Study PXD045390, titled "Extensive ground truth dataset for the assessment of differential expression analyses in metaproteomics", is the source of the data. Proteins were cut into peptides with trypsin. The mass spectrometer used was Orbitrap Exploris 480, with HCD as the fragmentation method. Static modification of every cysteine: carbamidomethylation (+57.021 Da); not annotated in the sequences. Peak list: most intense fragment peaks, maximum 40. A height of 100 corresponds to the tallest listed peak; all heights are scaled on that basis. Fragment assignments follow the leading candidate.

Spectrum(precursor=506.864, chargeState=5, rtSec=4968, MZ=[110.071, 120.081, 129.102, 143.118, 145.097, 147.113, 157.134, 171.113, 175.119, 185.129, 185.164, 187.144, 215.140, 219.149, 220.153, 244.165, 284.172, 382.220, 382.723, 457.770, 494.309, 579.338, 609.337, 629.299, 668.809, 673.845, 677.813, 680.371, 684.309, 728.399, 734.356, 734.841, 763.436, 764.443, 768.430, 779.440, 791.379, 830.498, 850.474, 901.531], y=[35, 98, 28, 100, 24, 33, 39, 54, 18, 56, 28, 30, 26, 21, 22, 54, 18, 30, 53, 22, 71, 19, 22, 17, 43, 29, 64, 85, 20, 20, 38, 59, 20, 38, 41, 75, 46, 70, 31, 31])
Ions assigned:
110.071: H immonium
129.102: y1-H2O
147.113: y1
187.144: a2
215.140: b2
284.172: y2
494.309: y4
609.337: y5
668.809: b13-H2O++
677.813: b13++
680.371: y6
734.356: b14++
779.440: y7
791.379: b15++
850.474: y8
ID: LTAYHEAGHAMTALNVAVADPLHK
ID confidence: good
Elemental formula: C112H176N32O33S; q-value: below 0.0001; Order not shown by the fragments: L1-T2, A3-A13, P21-L22